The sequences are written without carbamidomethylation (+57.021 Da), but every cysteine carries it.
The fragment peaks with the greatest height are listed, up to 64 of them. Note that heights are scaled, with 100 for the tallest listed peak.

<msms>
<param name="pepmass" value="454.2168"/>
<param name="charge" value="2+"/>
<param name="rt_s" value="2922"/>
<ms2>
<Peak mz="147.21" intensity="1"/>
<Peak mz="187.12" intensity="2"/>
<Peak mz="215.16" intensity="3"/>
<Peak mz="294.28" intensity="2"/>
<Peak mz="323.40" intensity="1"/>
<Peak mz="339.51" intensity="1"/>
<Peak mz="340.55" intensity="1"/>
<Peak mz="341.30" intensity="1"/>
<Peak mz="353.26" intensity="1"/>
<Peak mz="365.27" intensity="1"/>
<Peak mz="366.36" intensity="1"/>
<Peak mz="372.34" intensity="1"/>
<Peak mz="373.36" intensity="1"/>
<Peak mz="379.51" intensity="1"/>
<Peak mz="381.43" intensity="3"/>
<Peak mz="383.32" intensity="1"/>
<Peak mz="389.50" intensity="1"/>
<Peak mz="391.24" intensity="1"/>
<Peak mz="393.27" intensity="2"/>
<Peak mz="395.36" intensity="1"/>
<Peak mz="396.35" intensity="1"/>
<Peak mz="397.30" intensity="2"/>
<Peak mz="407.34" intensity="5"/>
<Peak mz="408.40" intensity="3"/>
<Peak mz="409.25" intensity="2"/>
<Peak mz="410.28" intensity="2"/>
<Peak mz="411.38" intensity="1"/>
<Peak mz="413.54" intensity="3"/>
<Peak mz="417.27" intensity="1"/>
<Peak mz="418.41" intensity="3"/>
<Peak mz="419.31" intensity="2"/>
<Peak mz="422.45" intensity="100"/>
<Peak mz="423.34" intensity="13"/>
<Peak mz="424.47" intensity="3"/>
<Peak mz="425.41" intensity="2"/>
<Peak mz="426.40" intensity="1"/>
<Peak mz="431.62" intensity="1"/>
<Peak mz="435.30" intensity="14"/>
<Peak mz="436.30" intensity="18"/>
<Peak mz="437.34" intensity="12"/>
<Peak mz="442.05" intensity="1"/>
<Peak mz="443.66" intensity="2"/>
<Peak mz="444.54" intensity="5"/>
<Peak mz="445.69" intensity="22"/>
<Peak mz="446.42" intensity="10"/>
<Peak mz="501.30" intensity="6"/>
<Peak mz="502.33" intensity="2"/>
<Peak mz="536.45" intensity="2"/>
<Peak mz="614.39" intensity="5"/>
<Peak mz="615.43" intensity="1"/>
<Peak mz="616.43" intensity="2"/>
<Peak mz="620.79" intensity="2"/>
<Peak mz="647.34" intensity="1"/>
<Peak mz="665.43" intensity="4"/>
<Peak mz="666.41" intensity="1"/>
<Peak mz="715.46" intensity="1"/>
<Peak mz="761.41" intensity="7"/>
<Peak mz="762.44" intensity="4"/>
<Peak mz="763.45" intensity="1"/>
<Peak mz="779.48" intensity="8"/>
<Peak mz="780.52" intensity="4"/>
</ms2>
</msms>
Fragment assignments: 665.43 y5 | 779.48 y6 | 761.41 y6-18 | 614.39 b6-18 | 215.16 a3 | 615.43 b6-18 isotope | 666.41 y5 isotope | 780.52 y6 isotope
Best match: AGNEYPTR, 0.99
Modified residues: none
Monoisotopic mass: 906.4195 Da
Mass error: -0.5 ppm
Explained intensity: 11%
Bonds covered: 2 of 7
Protein: Homeobox protein Nkx-6.3 (NKX6-3, A6NJ46)
Location: 100-107
Species: Homo sapiens
Neutral mass: 906.419 Da

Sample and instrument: Biological source: Homo sapiens. The study compares the proteome of ruptured (ulcerated) regions of human carotid atherosclerotic plaques with stable plaque tissue from the same specimens, using the PROTOMAP approach. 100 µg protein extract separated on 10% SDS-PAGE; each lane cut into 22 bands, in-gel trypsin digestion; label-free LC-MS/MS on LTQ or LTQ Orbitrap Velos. The sample: material: carotid atherosclerotic plaque tissue; clinical group: carotid atherosclerosis; method: SDS-PAGE in-gel tryptic digest, label-free LC-MS/MS; fraction: gel band 6. Proteins were proteolysed with trypsin. MS2 fragmentation method: CID. The fragment scans are low resolution (about ±0.5 m/z).